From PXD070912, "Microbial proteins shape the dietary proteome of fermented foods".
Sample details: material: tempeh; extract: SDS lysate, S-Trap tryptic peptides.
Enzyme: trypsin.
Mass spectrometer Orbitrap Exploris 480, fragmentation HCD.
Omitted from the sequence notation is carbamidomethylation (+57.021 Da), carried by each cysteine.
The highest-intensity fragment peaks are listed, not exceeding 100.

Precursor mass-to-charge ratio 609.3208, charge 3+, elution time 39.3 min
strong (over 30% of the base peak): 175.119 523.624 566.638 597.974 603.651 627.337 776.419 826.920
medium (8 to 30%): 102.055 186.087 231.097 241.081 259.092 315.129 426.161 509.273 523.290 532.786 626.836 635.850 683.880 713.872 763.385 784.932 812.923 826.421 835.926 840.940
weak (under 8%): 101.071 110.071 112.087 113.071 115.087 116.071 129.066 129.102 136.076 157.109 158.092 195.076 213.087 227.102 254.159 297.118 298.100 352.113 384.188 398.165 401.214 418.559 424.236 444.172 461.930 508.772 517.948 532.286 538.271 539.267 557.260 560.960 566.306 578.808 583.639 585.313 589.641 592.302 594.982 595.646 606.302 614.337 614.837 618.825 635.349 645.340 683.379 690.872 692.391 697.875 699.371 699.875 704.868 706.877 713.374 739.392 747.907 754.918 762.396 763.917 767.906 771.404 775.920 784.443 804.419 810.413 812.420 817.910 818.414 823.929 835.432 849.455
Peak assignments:
* 175.119 = y1
* 401.214 = y3
* 538.271 = y4
* 763.385 = y6
* 508.772 = y8++
* 635.349 = y10++
* 523.290 = y13+++
* 566.306 = y14+++
* 259.092 = b2
* 444.172 = b4
* 557.260 = b5
* 810.413 = b7
* 532.286 = b9++
* 713.374 = b12++
* 826.421 = b14++
* 157.109 = y1-H2O
* 158.092 = y1-NH3
* 384.188 = y3-NH3
* 626.836 = y10-NH3++
* 683.379 = y11-NH3++
* 775.920 = y13-NH3++
* 241.081 = b2-H2O
* 298.100 = b3-H2O
* 426.161 = b4-H2O
* 817.910 = b14-NH3++
* 102.055 = a1
* 231.097 = a2
* 297.118 = internal EGQ-H2O
* 315.129 = internal EGQ
* 101.071 = imm(Q)
* 110.071 = imm(H)
* 112.087 = imm(R-NH3)
* 818.414 = b14-NH3++ M+1
Proposed peptide: EEGQIPRPRPQHPER
Posterior probability: 99%
Lower-ranked matches: nothing close
Chemical formula: C77H124N28O24
Monoisotopic mass: 1824.9343 Da
Observed mass: 1824.941 Da